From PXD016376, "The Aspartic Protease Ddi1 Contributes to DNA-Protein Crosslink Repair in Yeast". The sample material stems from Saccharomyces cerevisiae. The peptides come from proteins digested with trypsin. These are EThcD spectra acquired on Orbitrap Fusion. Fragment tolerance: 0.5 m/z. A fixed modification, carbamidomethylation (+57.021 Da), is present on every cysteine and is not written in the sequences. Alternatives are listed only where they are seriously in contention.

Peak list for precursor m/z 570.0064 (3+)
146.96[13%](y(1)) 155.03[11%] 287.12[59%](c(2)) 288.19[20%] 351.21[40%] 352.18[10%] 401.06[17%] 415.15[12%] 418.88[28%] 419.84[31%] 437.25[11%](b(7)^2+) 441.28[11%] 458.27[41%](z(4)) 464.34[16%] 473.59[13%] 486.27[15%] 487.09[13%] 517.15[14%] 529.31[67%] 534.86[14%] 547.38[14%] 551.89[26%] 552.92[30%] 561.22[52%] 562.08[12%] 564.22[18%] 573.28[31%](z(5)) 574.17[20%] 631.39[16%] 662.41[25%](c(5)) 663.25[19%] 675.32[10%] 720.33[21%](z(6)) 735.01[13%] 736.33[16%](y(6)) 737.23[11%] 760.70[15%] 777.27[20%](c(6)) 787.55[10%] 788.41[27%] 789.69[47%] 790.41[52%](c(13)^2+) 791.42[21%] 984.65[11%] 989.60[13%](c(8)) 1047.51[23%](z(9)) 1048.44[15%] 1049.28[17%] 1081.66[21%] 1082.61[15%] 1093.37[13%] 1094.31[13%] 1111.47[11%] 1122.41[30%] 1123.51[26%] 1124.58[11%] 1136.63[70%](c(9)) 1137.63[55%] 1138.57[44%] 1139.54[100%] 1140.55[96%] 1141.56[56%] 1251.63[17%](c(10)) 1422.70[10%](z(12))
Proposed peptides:
  RILVYDLVFDTLIK (high)
Calculated monoisotopic mass: 1706.9971 Da
Backbone bonds with an ion: 8 of 13
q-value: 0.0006
Taxon: Saccharomyces cerevisiae
Precursor neutral mass: 1706.997 Da